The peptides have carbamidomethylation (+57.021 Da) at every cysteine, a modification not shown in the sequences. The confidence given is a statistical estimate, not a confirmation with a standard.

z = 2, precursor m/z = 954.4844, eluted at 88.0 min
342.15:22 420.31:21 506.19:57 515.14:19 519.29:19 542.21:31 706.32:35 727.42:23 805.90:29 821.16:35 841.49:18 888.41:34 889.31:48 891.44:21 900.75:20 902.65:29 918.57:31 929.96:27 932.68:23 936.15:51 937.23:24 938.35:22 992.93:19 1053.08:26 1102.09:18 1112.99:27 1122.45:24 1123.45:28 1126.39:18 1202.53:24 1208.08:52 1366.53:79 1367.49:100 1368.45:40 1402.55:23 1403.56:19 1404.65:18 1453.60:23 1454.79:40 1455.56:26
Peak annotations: 506.19 [y4], 706.32 [y6 +SL], 821.16 [y7 +D], 1122.45 [y10 +GLM], 1366.53 [y12 +PF], 1453.60 [y13 +S], 727.42 [y13(2+)], 841.49 [y15(2+) +DI], 342.15 [b3 +LLD], 542.21 [b5 +IS], 1202.53 [b11], 1402.55 [b13 +SL], 1403.56 [b13 iso1]
Peptide matches:
* LLDISPFGLMDSLSPM[Oxidation]R (0.99)
Elemental formula: C84H138N20O26S2 | Theoretical neutral mass: 1906.9533 Da | Explained intensity: 33% | Cleavages seen: 8 of 16 | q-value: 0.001 | Order not fixed by the main ion series: P6-F7, G8-M10, S12-L13, S14-R17

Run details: The peptides come from proteins digested with trypsin. Fragmentation by CID. The fragment scans are low resolution (about ±0.5 m/z).